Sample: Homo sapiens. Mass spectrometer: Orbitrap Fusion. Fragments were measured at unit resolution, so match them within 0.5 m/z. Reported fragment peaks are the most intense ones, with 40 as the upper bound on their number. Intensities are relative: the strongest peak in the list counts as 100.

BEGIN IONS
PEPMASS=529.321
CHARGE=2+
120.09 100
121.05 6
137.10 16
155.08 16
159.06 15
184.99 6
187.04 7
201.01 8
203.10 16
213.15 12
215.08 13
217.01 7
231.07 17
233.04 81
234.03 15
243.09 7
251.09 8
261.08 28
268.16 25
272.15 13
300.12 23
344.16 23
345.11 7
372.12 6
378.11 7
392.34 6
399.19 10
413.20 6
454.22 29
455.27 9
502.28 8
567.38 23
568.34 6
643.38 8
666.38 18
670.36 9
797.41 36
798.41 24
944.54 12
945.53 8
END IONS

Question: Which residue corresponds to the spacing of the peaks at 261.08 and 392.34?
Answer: The peaks are 131.26 apart, matching methionine (M) with residue mass 131.04.

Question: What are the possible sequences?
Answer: LFMVLWLK(+8) [0.99]

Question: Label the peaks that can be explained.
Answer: 155.08 y1 +K(+8), 268.16 y2 +L, 454.22 y3 +W, 567.38 y4 +L, 666.38 y5 +V, 797.41 y6 +M, 399.19 y6^2, 944.54 y7 +F, 261.08 b2 +LF, 392.34 b3 +M, 137.10 y1-18, 251.09 y2-17, 243.09 b2-18, 233.04 a2, 120.09 Imm-F, 159.06 Imm-W, 455.27 y3 M+1, 568.34 y4 M+1, 798.41 y6 M+1, 945.53 y7 M+1

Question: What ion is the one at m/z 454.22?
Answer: m/z 454.22 corresponds to y3, i.e. the last 3 residues (WLK), charge 1+.